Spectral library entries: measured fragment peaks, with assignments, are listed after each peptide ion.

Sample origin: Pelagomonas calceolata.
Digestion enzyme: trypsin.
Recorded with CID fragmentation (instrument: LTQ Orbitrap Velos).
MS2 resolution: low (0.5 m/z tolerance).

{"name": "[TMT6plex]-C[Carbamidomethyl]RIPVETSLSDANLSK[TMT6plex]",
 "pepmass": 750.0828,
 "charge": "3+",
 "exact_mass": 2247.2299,
 "peakList": [[376.3,33,"y1"],[463.4,82,"y2"],[492.8,28,"b6 2+"],[493.5,31],[543.7,56],[576.6,42,"y3"],[577.8,33],[578.5,21],[587.0,100,"b8 2+"],[587.7,24],[603.6,26],[635.2,22],[642.4,20,"b3-NH3"],[643.5,52,"b9 2+"],[644.3,35],[672.8,21],[673.8,25],[687.0,63,"b10 2+"],[687.8,55],[690.5,77,"y4"],[691.5,28,"y4 isotope"],[715.2,37],[722.4,36],[723.8,20],[761.5,55,"y5"],[762.7,27,"y5 isotope"],[780.3,91,"b12 2+"],[828.7,23],[837.0,84,"b13 2+"],[837.8,62],[838.7,21],[877.8,29],[893.8,57,"b14 2+"],[928.6,21],[963.8,46],[1015.0,24],[1037.6,24],[1046.1,36],[1046.8,21],[1047.4,20]]}
Reliability: 99%

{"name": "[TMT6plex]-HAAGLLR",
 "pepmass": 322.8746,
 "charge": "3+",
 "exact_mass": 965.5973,
 "peakList": [[115.1,4],[143.1,3],[158.1,5],[170.1,7],[175.1,15,"y1"],[184.1,10,"b1 2+"],[205.6,5],[219.7,31,"b2 2+"],[230.1,7],[241.2,9],[255.2,18,"b3 2+"],[265.4,3],[283.9,10,"b4 2+"],[288.2,12,"y2"],[329.3,6],[339.3,3,"a1"],[365.3,10],[366.3,4],[367.3,40,"b1"],[368.2,6,"b1 isotope"],[369.3,11],[370.1,2],[382.3,3],[383.0,22],[396.1,4],[397.0,48,"b6 2+"],[400.3,6],[401.3,6,"y3"],[404.7,13],[405.8,100],[407.5,3],[419.6,5],[420.7,3],[435.9,4],[438.3,14,"b2"],[439.3,3,"b2 isotope"],[458.3,48,"y4"],[459.3,10,"y4 isotope"],[529.4,13,"y5"],[530.4,3,"y5 isotope"]]}
Reliability: 90%

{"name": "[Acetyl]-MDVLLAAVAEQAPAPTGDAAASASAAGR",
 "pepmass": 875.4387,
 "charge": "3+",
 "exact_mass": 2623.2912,
 "peakList": [[374.2,8,"y4"],[461.3,11,"y5"],[501.2,9,"b4"],[532.3,9,"y6"],[602.1,58,"y14 2+"],[614.4,6,"b5"],[619.4,19,"y7"],[620.3,6,"y7 isotope"],[677.3,11],[685.4,9,"b6"],[686.2,100,"y16 2+"],[690.4,18,"y8"],[721.7,44,"y17 2+"],[752.5,10],[753.6,5],[756.5,37,"b7"],[757.5,12,"b7 isotope"],[761.5,14,"y9"],[776.7,6],[786.0,13],[832.5,8,"y10"],[839.8,7,"b17 2+"],[841.8,6],[926.5,21,"b9"],[927.6,9,"b9 isotope"],[935.3,9,"y21 2+"],[968.7,7],[970.8,10,"y22 2+"],[1004.6,10,"y12"],[1006.0,9,"y23 2+"],[1055.7,12,"b10"],[1056.7,6,"b10 isotope"],[1074.2,5],[1198.1,7],[1202.7,11,"y14"],[1203.7,9,"y14 isotope"],[1254.8,58,"b12"],[1255.8,40,"b12 isotope"],[1256.8,11],[1370.8,6,"y16"]]}
Reliability: 99%